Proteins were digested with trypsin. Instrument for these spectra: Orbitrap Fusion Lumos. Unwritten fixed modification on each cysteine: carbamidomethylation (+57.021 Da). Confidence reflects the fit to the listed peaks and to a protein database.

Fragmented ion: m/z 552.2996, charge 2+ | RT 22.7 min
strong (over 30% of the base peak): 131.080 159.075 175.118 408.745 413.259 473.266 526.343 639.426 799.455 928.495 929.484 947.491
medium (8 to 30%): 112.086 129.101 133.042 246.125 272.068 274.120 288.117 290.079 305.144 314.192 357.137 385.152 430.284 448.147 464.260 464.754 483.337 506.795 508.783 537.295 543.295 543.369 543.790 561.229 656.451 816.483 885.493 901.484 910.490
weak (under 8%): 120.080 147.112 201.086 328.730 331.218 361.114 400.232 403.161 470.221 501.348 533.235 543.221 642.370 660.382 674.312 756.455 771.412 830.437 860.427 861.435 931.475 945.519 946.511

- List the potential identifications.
  SAECIIVRR (confidence 0.99)

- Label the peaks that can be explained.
  m/z 112.09: imm(R-17)
m/z 131.08: a2
m/z 133.04: imm(C(cam))
m/z 159.08: b2
m/z 175.12: y1
m/z 201.09: int AE
m/z 246.13: int CI-28
m/z 272.07: int EC-18
m/z 274.12: int CI
m/z 288.12: b3
m/z 290.08: int EC
m/z 314.19: y2-17
m/z 328.73: y5^2+
m/z 331.22: y2
m/z 361.11: int AEC
m/z 385.15: int ECI-18
m/z 400.23: y6-17^2+
m/z 403.16: int ECI
m/z 408.75: y6^2+
m/z 413.26: y3-17
m/z 430.28: y3
m/z 448.15: b4
m/z 464.26: y7-18^2+
m/z 464.75: y7-17^2+
m/z 473.27: y7^2+
m/z 508.78: y8^2+
m/z 526.34: y4-17
m/z 533.24: a5
m/z 543.22: b5-18
m/z 543.30: parent-18^2+
m/z 543.37: y4
m/z 543.79: parent-17^2+
m/z 561.23: b5
m/z 639.43: y5-17
m/z 656.45: y5
m/z 674.31: b6
m/z 799.46: y6-17
m/z 816.48: y6
m/z 901.48: a8
m/z 928.50: y7-17
m/z 929.48: b8
m/z 945.52: y7

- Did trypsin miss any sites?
  missed=1; after R8.

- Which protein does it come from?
  Large ribosomal subunit protein bL36 (rpmJ, A5FMZ9), residues 11 to 19.

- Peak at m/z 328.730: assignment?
  It is y5^2+ at m/z 328.730: the last 5 residues (IIVRR), charge 2+.

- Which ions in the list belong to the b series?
  b2, b3, b4, b5, b6 and b8.